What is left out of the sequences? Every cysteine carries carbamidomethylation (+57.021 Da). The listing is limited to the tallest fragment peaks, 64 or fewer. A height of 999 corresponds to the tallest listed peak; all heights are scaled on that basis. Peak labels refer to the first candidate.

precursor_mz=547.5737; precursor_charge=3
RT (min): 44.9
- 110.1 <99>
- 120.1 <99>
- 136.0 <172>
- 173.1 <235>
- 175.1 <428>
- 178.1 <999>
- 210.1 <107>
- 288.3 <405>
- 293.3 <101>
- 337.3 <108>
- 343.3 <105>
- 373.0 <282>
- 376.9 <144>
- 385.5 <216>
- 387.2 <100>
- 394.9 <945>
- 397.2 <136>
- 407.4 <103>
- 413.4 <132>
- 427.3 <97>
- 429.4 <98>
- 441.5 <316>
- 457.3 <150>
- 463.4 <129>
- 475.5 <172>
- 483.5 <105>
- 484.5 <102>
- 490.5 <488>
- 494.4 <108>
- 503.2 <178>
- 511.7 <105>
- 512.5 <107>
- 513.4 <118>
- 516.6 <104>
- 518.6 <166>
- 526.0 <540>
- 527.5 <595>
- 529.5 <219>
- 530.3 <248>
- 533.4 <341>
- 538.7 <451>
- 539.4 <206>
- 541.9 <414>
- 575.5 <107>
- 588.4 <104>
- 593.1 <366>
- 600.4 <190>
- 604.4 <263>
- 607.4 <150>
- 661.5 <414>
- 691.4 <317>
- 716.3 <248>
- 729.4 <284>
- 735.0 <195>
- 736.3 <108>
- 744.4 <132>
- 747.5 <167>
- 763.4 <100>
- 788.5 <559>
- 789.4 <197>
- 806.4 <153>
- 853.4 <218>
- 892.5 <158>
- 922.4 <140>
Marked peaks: 175.1 y1, 343.3 y3, 503.2 y4, 604.4 y5, 691.4 y6, 788.5 y7, 394.9 y7(2+), 463.4 y8(2+), 527.5 y9(2+), 593.1 y10(2+), 661.5 y11(2+), 441.5 y11(3+), 735.0 y12(2+), 490.5 y12(3+), 173.1 b1, 457.3 b3, 716.3 b5, 853.4 b6, 427.3 b6(2+), 541.9 parent-18(3+), 110.1 immonium H, 120.1 immonium F, 789.4 y7 iso1
Putative IDs:
#1 (carb)-EFHMQHPSTCPAR (0.90)
Modifications: carbamylation on the N-terminus
Formula: C68H101N23O21S2
Calculated monoisotopic mass: 1639.6984 Da
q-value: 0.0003
Order not fixed by the main ion series: P11-A12

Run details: Organism of origin: Homo sapiens. Proteins were proteolysed with trypsin. MS2 spectra: HCD, acquired on Orbitrap Fusion Lumos. The fragment scans are low resolution (about ±0.5 m/z).